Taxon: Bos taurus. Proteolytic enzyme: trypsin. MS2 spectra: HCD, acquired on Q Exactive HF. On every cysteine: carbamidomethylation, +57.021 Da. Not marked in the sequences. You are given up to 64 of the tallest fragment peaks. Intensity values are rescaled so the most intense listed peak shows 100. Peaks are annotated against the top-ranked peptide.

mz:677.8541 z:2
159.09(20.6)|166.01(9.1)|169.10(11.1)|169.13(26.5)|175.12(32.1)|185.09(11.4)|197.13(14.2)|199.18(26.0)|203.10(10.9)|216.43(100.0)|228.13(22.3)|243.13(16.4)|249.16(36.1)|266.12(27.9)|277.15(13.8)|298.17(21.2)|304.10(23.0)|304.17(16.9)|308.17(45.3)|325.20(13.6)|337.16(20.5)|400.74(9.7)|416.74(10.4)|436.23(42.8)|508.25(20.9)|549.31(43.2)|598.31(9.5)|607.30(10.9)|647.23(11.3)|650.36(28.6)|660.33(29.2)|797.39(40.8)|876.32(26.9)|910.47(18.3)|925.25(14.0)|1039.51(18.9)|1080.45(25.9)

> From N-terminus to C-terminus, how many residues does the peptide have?
11 residues.

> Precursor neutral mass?
Applying (m/z − 1.00728) × 2 yields 1353.694 Da.

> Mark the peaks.
175.12	y1
304.17	y2
660.33	y5
797.39	y6
910.47	y7
1039.51	y8
203.10	b2
185.09	b2-H2O
298.17	b3-H2O

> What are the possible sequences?
1. TTLEIHNIEER [very high]

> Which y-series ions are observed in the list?
y1, y2, y5, y6, y7 and y8.

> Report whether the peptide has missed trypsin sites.
Count: 0.

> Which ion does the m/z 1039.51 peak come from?
The identity of the m/z 1039.51 peak is y8: the last 8 residues (EIHNIEER), charge 1+.

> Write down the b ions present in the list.
b2.